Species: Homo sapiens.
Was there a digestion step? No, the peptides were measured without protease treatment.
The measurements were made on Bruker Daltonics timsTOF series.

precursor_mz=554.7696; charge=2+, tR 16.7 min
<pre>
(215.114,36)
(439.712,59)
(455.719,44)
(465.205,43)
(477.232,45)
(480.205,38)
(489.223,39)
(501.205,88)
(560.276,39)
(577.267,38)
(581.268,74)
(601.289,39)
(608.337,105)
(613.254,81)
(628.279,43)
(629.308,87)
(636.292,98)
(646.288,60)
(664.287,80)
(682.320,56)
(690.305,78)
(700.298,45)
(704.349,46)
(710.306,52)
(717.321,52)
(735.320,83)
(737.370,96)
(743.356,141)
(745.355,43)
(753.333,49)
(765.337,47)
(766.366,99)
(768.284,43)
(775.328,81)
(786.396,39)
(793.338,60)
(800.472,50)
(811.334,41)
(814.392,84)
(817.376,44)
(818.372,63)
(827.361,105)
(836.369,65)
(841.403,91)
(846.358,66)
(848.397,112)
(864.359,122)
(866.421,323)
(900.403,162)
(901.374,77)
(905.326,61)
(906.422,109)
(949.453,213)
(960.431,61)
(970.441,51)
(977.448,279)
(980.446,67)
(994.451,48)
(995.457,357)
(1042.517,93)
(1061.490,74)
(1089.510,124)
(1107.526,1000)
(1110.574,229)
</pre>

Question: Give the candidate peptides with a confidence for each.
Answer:
1) IEEEKNYAL [very likely]

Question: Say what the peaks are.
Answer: 995.457: y(8) | 866.421: y(7) | 977.448: b(8) | 949.453: a(8) | 743.356: b(6) | 848.397: y(7)-H2O | 906.422: b(7) | 608.337: y(5) | 737.370: y(6) | 501.205: b(4) | 629.308: b(5) | 960.431: b(8)-NH3 | 489.223: b(8)^2+ | 480.205: b(8)-H2O^2+

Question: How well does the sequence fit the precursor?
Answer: The deviation from the calculated m/z of 554.7797 is -18.2 ppm.

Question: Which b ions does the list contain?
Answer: b4, b5, b6, b7 and b8.